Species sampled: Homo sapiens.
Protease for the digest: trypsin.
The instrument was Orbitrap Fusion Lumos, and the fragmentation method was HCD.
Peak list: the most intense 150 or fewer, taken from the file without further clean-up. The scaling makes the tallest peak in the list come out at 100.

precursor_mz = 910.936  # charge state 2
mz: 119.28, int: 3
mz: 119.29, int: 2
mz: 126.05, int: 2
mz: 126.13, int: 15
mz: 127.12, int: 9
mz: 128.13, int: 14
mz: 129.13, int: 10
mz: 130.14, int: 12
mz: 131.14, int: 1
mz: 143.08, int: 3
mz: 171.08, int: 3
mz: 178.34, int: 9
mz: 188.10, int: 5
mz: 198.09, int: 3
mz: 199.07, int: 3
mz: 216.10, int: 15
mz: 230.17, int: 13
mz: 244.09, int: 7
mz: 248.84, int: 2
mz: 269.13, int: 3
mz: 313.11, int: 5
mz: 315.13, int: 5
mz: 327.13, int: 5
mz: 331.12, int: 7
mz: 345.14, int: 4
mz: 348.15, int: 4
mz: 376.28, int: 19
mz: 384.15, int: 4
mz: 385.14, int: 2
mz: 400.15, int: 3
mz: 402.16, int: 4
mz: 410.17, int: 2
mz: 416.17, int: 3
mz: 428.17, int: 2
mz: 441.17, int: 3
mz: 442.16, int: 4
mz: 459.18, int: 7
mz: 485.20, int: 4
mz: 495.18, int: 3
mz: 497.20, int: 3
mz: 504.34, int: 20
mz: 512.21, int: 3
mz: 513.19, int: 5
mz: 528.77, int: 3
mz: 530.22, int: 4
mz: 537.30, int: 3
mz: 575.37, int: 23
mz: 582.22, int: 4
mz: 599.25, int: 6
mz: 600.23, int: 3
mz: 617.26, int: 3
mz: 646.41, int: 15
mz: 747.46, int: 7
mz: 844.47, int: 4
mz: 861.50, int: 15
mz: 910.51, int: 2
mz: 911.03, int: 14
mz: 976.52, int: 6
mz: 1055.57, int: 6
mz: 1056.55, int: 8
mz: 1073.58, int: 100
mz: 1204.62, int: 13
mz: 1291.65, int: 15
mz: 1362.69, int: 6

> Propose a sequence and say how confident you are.
NTDQASMPDNTAAQK(tmt)
How sure: almost certain

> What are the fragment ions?
mz,ion
126.13,reporter ion
127.12,reporter ion
128.13,reporter ion
129.13,reporter ion
130.14,reporter ion
131.14,reporter ion
143.08,int. AA
188.10,a2
198.09,b2-18
199.07,b2-17
216.10,b2
230.17,tag ion
244.09,int. DQ
313.11,b3-18
315.13,int. DQA
327.13,int. PDN
331.12,b3
345.14,int. TDQ
376.28,y1
402.16,int. DQAS
441.17,b4-18
442.16,b4-17
459.18,b4
504.34,y2
512.21,b5-18
513.19,b5-17
528.77,y8-17(2+)
530.22,b5
537.30,y8(2+)
575.37,y3
599.25,b6-18
600.23,b6-17
617.26,b6
646.41,y4
747.46,y5
844.47,y6-17
861.50,y6
976.52,y7
1055.57,y8-18
1056.55,y8-17
1073.58,y8
1204.62,y9
1291.65,y10
1362.69,y11